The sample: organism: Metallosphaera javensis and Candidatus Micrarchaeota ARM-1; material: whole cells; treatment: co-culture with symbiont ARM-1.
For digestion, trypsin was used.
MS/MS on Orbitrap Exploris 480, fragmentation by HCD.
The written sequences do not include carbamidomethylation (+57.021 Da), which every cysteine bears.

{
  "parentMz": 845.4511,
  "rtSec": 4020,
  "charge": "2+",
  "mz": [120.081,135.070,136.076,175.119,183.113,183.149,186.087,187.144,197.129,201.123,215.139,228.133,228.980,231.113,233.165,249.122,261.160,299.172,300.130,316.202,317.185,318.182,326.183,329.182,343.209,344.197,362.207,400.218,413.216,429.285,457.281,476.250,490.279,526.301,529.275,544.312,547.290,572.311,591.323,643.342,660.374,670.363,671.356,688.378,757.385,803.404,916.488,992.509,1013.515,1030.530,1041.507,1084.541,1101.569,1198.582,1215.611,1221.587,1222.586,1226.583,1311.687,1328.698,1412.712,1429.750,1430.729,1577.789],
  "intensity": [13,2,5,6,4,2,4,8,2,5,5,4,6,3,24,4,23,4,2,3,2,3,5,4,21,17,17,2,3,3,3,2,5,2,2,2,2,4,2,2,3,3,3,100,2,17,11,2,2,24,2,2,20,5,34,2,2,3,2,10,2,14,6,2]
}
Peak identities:
ion	m/z
y1	175.119
y3	343.209
y4	490.279
y5	591.323
y6	688.378
y7	803.404
y8	916.488
y9	1030.530
y10	1101.569
y11	1215.611
y12	1328.698
y13	1429.750
b2	261.160
b3	362.207
b6	660.374
y3-NH3	326.183
y6-H2O	670.363
y6-NH3	671.356
y10-NH3	1084.541
y11-NH3	1198.582
y13-NH3	1412.712
b3-H2O	344.197
b4-H2O	457.281
b5-NH3	572.311
b6-NH3	643.342
b7-NH3	757.385
a2	233.165
NA internal	186.087
TI-CO internal	187.144
TI-H2O internal	197.129
TI internal	215.139
IN internal	228.133
FT-H2O internal	231.113
FT internal	249.122
INA internal	299.172
NAN internal	300.130
TIN internal	329.182
TINA internal	400.218
INAN internal	413.216
FTIN internal	476.250
imm. F	120.081
Likeliest peptide: IFTINANLDPTFPAR
Certainty: 0.99
Modifications: none | Molecular formula: C78H120N20O22 | Explained intensity: 87% | Cleavages seen: 12 of 14 | Order not fixed by the main ion series: I1-F2, P13-A14